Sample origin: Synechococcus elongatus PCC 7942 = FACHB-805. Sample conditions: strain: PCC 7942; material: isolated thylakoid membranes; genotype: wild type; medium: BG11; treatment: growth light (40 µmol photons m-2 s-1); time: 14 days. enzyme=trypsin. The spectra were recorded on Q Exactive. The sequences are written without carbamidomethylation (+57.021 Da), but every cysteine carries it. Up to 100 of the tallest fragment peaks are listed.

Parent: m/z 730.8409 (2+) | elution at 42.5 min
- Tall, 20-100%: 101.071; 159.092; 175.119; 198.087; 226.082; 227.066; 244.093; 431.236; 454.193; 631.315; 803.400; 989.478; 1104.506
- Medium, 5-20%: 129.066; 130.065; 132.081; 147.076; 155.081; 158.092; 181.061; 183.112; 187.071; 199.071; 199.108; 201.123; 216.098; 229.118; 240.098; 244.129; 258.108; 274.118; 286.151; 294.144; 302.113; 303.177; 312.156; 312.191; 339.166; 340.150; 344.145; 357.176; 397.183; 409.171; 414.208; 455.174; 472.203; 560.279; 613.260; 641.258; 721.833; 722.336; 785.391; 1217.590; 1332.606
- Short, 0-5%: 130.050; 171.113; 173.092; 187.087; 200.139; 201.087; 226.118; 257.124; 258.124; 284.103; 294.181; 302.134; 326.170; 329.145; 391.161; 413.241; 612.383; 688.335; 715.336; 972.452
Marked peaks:
ion	m/z
a1	101.071
internal AT-H2O	155.081
y1-NH3	158.092
immonium W	159.092
internal AT	173.092
y1	175.119
internal AE	201.087
internal DL-CO	201.123
a2	216.098
b2-H2O	226.082
internal ATA-H2O	226.118
b2-NH3	227.066
internal DL	229.118
internal EQ-H2O	240.098
b2	244.093
internal ATA	244.129
internal QQ	257.124
internal EQ	258.108
internal WA	258.124
internal DW-CO	274.118
y2-NH3	286.151
internal DW	302.113
internal TAE	302.134
y2	303.177
internal AEQ	329.145
b3-H2O	339.166
b3-NH3	340.150
internal DLD	344.145
b3	357.176
y3-NH3	414.208
y3	431.236
b4-H2O	454.193
b4-NH3	455.174
b4	472.203
y4	560.279
y5	631.315
b5-NH3	641.258
y6-NH3	715.336
precursor-H2O++	721.833
precursor-H2O++ isotope	722.336
y7-H2O	785.391
y7	803.400
y8-NH3	972.452
y8	989.478
y9	1104.506
y10	1217.590
y11	1332.606
Assignment: QDLDWATAEQQR (0.99)
Chemical formula: C61H93N19O23 | Precursor error: -1.3 ppm | Explained intensity: 82% | Bond coverage: 10 of 11 | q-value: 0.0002 | Neutral mass: 1459.667 Da